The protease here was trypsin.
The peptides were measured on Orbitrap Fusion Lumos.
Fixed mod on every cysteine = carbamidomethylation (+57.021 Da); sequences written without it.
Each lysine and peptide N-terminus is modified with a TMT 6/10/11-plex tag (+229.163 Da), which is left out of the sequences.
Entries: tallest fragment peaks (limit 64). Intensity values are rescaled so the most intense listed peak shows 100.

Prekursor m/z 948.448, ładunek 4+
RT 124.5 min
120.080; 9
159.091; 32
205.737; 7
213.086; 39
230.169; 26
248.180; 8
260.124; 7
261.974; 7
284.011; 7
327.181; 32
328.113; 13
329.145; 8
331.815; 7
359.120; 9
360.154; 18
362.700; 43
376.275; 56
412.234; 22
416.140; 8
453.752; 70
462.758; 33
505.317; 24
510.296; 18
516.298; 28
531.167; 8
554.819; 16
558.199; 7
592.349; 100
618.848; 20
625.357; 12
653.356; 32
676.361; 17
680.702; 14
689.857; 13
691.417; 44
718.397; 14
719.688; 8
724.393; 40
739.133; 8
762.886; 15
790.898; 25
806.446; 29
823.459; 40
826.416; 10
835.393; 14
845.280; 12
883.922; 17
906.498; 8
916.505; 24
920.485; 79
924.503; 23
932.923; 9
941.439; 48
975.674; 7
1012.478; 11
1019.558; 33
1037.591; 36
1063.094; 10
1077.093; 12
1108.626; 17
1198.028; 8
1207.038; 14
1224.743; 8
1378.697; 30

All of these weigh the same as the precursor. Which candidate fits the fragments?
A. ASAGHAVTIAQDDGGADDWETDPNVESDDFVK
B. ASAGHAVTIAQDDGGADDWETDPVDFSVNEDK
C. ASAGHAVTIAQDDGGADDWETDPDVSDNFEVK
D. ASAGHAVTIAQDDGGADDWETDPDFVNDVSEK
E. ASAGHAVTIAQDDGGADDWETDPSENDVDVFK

Option: D; peptide: ASAGHAVTIAQDDGGADDWETDPDFVNDVSEK.

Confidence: 0.99
Peak identities: imm F (120.080), imm W (159.091), int DP (213.086), cleaved tag (230.169), b5(2+) (327.181), int DPD (328.113), int VND (329.145), int QDD (359.120), int PDF (360.154), b6(2+) (362.700), y1 (376.275), b7(2+) (412.234), int QDDG (416.140), b8-18(2+) (453.752), b8(2+) (462.758), y2 (505.317), b9-18(2+) (510.296), b4 (516.298), b10(2+) (554.819), y3 (592.349), b11(2+) (618.848), a5 (625.357), b5 (653.356), b12(2+) (676.361), y10(2+) (689.857), y4 (691.417), b6 (724.393), b15(2+) (790.898), y5 (806.446), b7 (823.459), b16(2+) (826.416), b17(2+) (883.922), b8-18 (906.498), y6 (920.485), b8 (924.503), b18-17(2+) (932.923), b18(2+) (941.439), y7 (1019.558), b9 (1037.591), b10 (1108.626), b22-18(2+) (1198.028), b22(2+) (1207.038), y10 (1378.697)